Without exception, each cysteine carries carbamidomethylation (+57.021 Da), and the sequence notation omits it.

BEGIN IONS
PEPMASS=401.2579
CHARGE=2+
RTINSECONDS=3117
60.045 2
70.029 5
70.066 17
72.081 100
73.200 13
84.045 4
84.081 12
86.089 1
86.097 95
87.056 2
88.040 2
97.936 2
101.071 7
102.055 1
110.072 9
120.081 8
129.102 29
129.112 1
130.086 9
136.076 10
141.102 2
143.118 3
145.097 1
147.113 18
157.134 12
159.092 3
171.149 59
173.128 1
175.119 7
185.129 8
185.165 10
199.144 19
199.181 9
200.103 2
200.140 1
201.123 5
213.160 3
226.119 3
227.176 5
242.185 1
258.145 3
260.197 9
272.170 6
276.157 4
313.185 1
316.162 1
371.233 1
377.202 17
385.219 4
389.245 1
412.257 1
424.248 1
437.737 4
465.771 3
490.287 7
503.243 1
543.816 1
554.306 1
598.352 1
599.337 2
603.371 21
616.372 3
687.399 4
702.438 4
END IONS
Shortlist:
#1 VVIITEK (99%)
Modified residues: none | Chemical formula: C37H68N8O11 | Precursor mass error: +0.6 ppm | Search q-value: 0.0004 | Protein: HSac2 domain-containing protein (NEMVEDRAFT_v1g127574, A7SQI5) | Residues: 47-53 | Organism: Nematostella vectensis | Order taken from the database: none
Peak identities:
72.081 imm. V
84.045 imm. E-H2O
84.081 imm. K-NH3
86.097 imm. L/I
102.055 imm. E
129.102 y1-H2O
130.086 y1-NH3
147.113 y1
171.149 a2
185.165 internal VI-CO
199.144 b2
199.181 internal II-CO
213.160 internal VI
227.176 internal II
258.145 y2-H2O
276.157 y2
377.202 y3
490.287 y4
603.371 y5
702.438 y6

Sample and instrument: The biological material was derived from Nematostella vectensis. The sample was digested using trypsin. Fragmentation by HCD; spectra measured on Q Exactive.